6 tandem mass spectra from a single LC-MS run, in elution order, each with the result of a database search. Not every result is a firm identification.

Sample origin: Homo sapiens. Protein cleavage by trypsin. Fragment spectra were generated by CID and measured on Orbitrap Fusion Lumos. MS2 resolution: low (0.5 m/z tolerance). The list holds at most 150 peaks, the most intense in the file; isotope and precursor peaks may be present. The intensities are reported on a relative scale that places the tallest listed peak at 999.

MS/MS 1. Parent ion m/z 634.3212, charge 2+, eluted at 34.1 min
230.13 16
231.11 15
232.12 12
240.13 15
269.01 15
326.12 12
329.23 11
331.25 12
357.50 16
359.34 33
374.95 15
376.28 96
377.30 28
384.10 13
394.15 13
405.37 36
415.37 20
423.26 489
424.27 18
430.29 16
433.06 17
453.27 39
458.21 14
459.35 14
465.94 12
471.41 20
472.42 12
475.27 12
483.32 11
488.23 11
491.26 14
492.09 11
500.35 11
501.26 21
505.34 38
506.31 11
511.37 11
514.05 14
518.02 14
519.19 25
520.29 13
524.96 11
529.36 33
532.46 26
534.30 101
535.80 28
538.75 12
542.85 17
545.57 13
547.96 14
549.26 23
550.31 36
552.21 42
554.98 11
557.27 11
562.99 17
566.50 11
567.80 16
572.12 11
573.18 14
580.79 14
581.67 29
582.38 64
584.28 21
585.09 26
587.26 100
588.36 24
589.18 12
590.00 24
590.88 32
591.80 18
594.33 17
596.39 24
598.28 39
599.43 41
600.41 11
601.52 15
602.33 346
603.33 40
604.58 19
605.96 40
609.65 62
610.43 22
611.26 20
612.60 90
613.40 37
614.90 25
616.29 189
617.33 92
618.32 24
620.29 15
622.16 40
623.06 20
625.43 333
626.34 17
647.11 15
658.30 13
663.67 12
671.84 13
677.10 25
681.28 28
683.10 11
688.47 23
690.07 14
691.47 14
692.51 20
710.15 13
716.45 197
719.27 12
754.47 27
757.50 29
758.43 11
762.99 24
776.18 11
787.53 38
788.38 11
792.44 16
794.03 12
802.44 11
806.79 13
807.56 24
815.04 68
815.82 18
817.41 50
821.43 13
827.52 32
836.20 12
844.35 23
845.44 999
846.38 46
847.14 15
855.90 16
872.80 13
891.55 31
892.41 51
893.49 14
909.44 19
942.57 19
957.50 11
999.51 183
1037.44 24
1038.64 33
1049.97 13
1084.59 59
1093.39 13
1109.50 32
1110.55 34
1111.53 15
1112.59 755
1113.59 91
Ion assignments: b1+ = 359.34, y4+ = 423.26, y4+ isotope = 424.27, y5-H2O+ = 534.30, y5+ = 552.21, b3+ = 587.26, b3+ isotope = 588.36, prec-H2O++ = 625.43, y6+ = 681.28, b4+ = 716.45, a5+ = 817.41, b5+ = 845.44, b5+ isotope = 846.38, b7+ = 999.51, a8+ = 1084.59, b8+ = 1112.59, b8+ isotope = 1113.59
Assignment: [TMT6plex]-EVEEEPGIH
ID confidence: 99%
Cleavages seen: 6 of 8 | Cleavage: one end was not made by the enzyme | Stretches of unproven order: V2-E3, P6-G7

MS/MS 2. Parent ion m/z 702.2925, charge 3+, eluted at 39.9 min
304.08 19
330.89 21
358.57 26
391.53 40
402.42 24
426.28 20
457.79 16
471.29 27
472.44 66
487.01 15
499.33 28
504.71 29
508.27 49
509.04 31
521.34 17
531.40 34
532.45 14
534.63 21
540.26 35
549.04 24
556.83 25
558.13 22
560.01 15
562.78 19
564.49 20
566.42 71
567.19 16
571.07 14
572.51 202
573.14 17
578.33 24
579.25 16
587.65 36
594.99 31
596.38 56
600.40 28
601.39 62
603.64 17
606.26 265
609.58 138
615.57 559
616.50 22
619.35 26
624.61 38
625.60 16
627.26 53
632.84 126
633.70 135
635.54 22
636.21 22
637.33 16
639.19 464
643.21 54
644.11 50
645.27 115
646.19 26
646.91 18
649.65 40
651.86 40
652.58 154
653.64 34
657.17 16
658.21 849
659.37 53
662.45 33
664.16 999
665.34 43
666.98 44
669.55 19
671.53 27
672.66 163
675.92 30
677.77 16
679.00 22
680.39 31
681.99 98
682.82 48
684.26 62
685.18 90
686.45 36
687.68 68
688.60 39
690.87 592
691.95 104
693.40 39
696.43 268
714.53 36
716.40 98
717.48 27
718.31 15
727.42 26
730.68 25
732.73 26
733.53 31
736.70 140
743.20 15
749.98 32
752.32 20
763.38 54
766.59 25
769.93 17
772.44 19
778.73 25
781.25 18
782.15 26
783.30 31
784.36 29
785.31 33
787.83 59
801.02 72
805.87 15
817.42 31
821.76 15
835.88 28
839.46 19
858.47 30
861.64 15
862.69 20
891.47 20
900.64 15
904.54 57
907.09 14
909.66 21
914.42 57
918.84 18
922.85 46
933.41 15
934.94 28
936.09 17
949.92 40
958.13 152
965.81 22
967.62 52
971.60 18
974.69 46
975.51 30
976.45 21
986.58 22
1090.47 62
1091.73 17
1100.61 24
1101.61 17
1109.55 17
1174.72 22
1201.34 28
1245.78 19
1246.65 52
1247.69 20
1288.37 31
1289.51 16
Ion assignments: b4+ = 645.27, b4+ isotope = 646.19, b11++ = 652.58, prec-H2O+++ = 696.43, b5+ = 716.40, b5+ isotope = 717.48, b12++ = 736.70, b6+ = 817.42, b7+ = 904.54, b16++ = 958.13, b9+ = 1090.47, y11+ = 1201.34, y12+ = 1288.37, y12+ isotope = 1289.51
Assignment: [TMT6plex]-TAENATSGETLEENEAGD plus a calcium ion in place of two protons (+37.947 Da), site not determined
ID confidence: 40%

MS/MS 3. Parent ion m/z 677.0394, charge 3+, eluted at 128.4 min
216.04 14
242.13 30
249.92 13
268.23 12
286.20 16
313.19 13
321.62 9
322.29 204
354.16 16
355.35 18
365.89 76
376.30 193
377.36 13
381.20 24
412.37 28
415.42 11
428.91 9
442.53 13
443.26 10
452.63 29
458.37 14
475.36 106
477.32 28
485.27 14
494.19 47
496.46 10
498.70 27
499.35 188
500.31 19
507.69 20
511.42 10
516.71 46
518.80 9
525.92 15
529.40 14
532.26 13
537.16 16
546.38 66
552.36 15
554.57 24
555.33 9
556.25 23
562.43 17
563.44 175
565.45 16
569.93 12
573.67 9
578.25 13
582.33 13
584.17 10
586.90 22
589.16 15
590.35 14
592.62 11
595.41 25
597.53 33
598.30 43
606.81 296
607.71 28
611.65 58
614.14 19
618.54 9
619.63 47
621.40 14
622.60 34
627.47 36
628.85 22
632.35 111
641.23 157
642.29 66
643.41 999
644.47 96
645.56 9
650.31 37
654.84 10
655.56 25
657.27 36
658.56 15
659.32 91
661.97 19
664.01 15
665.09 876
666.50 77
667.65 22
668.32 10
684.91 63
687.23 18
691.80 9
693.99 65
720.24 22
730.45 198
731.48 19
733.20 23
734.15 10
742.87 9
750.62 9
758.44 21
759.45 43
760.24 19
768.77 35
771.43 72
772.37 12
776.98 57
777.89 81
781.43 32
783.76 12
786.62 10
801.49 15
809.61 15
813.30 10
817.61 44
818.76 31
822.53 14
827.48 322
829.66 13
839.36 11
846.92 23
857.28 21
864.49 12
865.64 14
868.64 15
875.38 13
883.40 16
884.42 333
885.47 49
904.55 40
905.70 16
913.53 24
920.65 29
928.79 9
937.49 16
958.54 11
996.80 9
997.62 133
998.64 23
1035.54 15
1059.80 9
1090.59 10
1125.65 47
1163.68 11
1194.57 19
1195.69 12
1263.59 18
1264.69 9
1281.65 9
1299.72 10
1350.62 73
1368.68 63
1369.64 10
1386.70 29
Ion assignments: y4++ = 322.29, y5++ = 365.89, y1+ = 376.30, y1+ isotope = 377.36, b1+ = 381.20, y2+ = 475.36, b2+ = 494.19, b6++ = 499.35, y8++ = 516.71, y3+ = 546.38, b7++ = 563.44, b8++ = 606.81, b9-H2O++ = 641.23, y4+ = 643.41, y4+ isotope = 644.47, b9++ = 650.31, b3+ = 657.27, b10++ = 693.99, y5+ = 730.45, y5+ isotope = 731.48, b4+ = 771.43, b4+ isotope = 772.37, b12++ = 777.89, y6+ = 817.61, b13++ = 827.48, b5+ = 884.42, b5+ isotope = 885.47, y7+ = 904.55, y7+ isotope = 905.70, b6+ = 997.62, b6+ isotope = 998.64, b7+ = 1125.65, b10-H2O+ = 1368.68, b10-H2O+ isotope = 1369.64, b10+ = 1386.70
Assignment: [TMT6plex]-C[Trioxidation]IYNLLQSSSPAVK[TMT6plex]
ID confidence: 90%
Cleavages seen: 13 of 13 | Stretches of unproven order: none

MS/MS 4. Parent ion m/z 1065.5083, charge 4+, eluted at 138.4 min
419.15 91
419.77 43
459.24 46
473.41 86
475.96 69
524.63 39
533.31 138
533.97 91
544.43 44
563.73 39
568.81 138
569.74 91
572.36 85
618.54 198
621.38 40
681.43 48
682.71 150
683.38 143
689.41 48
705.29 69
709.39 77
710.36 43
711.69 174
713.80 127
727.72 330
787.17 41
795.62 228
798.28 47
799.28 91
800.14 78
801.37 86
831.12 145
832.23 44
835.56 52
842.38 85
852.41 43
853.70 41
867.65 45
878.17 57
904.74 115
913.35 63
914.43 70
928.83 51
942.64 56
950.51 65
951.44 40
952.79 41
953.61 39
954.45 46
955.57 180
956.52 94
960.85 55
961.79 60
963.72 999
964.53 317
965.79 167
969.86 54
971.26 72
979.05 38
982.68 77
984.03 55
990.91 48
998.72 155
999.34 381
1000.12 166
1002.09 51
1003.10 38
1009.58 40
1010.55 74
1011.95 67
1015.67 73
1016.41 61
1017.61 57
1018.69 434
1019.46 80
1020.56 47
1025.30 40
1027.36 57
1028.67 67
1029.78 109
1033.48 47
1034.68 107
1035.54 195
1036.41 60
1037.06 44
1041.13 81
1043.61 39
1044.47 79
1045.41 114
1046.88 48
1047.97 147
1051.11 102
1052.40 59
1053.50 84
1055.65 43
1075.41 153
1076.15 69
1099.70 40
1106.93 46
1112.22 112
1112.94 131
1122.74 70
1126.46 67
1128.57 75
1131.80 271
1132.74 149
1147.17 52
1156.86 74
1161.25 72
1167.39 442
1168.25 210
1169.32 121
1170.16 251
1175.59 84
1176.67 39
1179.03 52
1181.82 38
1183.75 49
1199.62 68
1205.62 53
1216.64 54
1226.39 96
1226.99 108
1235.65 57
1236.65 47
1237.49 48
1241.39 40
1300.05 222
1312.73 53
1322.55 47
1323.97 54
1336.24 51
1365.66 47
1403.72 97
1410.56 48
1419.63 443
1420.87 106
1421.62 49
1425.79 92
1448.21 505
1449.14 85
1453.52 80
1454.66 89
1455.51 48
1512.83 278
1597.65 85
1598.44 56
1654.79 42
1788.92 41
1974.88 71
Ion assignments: b5++ = 419.15, b2+ = 459.24, b7++ = 533.31, a3+ = 544.43, b8++ = 568.81, b3+ = 572.36, b9++ = 618.54, b10++ = 682.71, b4+ = 709.39, b4+ isotope = 710.36, b11++ = 711.69, y11++ = 727.72, b13++ = 795.62, y5+ = 798.28, b14++ = 831.12, b15++ = 904.74, y6+ = 913.35, b6+ = 950.51, b6+ isotope = 951.44, y15++ = 963.72, y25+++ = 965.79, y16++ = 999.34, b17++ = 1018.69, y17++ = 1055.65, b18++ = 1075.41, y18++ = 1112.22, y8+ = 1126.46, b19++ = 1131.80, b20++ = 1167.39, y20++ = 1226.39, b9+ = 1235.65, b9+ isotope = 1236.65, y9+ = 1241.39, y21++ = 1300.05, y24++ = 1419.63, y11+ = 1453.52, y11+ isotope = 1454.66, y28++ = 1597.65, y29++ = 1654.79
Assignment: [TMT6plex]-DNLHQIDAVEGPAAFLDILAPPYDPDDGRDC[Carbamidomethyl]HYYR isolated at M+1
ID confidence: 99%
Cleavages seen: 22 of 34 | Stretches of unproven order: D1-N2, P12-A13, L16-D17, P21-D24, P25-D26, G28-R29, C31-R35

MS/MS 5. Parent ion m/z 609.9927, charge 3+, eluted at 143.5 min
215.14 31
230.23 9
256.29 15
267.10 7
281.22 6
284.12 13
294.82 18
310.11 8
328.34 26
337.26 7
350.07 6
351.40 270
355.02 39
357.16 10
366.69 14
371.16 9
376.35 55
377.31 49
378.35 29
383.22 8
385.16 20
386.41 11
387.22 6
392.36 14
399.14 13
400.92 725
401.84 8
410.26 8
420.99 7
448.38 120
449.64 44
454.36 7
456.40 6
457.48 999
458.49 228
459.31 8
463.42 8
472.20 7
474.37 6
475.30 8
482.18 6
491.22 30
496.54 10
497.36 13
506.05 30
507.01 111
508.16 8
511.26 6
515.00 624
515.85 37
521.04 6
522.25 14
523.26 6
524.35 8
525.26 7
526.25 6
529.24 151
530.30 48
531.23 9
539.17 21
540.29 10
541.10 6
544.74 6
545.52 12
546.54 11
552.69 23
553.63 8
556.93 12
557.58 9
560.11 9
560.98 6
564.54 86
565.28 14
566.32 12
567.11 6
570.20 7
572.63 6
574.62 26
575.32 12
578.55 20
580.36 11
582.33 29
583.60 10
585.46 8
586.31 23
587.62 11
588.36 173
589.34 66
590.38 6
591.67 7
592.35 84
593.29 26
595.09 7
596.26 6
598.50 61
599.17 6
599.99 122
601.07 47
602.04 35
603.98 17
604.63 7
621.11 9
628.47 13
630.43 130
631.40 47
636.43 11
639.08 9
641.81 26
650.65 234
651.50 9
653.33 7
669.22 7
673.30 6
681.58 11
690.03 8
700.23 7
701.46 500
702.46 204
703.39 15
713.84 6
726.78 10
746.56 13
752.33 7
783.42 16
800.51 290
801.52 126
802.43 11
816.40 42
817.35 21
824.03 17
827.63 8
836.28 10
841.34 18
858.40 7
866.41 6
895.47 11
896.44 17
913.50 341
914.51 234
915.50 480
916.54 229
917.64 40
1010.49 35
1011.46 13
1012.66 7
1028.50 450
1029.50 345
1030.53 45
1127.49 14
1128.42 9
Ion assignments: b4++ = 351.40, b5++ = 400.92, y7-H2O++ = 448.38, y7++ = 457.48, b7++ = 507.01, y8++ = 515.00, y4+ = 529.24, y4+ isotope = 530.30, y9++ = 564.54, b3+ = 588.36, b3+ isotope = 589.34, b8++ = 599.99, y5+ = 630.43, y5+ isotope = 631.40, b9++ = 650.65, b4+ = 701.46, b4+ isotope = 702.46, b5+ = 800.51, b5+ isotope = 801.52, y6+ = 816.40, y6+ isotope = 817.35, y7+ = 913.50, y7+ isotope = 914.51, b6+ = 915.50, b6+ isotope = 916.54, y8-H2O+ = 1010.49, y8-H2O+ isotope = 1011.46, y8+ = 1028.50, y8+ isotope = 1029.50
Assignment: [TMT6plex]-FPNLVDPWTPHLY
ID confidence: 99%
Cleavages seen: 7 of 12 | Cleavage: one end was not made by the enzyme | Stretches of unproven order: F1-N3, P10-Y13

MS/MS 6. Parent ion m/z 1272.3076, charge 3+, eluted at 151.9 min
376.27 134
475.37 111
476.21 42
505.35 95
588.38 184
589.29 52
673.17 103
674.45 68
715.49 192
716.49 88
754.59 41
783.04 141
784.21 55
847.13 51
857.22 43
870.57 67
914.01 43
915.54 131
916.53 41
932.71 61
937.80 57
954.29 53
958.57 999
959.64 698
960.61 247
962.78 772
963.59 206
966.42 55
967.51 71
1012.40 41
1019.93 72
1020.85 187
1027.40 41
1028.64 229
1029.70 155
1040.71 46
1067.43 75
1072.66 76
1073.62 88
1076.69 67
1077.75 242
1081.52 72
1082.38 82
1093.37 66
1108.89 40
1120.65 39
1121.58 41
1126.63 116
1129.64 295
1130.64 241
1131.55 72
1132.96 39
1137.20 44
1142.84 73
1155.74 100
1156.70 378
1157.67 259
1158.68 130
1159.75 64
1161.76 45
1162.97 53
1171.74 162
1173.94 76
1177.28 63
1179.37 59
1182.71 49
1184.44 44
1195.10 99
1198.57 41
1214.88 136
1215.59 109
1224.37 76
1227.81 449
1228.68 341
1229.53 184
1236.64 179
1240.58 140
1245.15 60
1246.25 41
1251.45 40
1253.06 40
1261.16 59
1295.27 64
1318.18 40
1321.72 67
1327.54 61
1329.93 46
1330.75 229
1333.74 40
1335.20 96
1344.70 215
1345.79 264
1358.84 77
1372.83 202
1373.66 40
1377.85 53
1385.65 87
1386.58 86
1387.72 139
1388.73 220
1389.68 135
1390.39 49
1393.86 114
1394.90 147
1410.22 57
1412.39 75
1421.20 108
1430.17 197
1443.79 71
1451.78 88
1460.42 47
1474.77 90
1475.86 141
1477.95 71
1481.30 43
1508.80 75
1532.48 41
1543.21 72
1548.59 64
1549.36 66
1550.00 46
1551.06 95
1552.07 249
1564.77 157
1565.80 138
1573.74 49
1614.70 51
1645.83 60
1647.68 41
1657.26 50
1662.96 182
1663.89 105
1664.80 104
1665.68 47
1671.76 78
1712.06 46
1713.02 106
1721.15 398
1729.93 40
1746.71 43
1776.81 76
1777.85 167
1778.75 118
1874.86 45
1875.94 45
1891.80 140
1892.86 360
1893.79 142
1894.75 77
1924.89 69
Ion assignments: y1+ = 376.27, y2+ = 475.37, y2+ isotope = 476.21, b2+ = 505.35, y3+ = 588.38, y3+ isotope = 589.29, y10++ = 673.17, b4+ = 715.49, b4+ isotope = 716.49, y12++ = 783.04, y14++ = 914.01, b6+ = 915.54, b6+ isotope = 916.53, y6+ = 958.57, y6+ isotope = 959.64, y15++ = 962.78, b7+ = 1028.64, b7+ isotope = 1029.70, y7+ = 1072.66, y8+ = 1129.64, y8+ isotope = 1130.64, b8+ = 1156.70, b8+ isotope = 1157.67, y20++ = 1214.88, b9+ = 1227.81, b9+ isotope = 1228.68, y10+ = 1344.70, b10+ = 1387.72, b11+ = 1474.77, y26++ = 1551.06, y12+ = 1564.77, y12+ isotope = 1565.80, b13-NH3+ = 1645.83, b13+ = 1662.96, b13+ isotope = 1663.89, b14+ = 1776.81, b15-NH3+ = 1874.86, b15-NH3+ isotope = 1875.94, b15+ = 1891.80
Assignment: [TMT6plex]-QFPISLLQAC[Carbamidomethyl]SGMNDPDFGYSQGNPC[Carbamidomethyl]ILVK[TMT6plex]
ID confidence: 99%
Cleavages seen: 20 of 29 | Cleavage: one end was not made by the enzyme | Stretches of unproven order: Q1-F2, P3-I4, S5-L6, G12-M13, D17-F18, G19-Y20, S21-Q22, P25-I27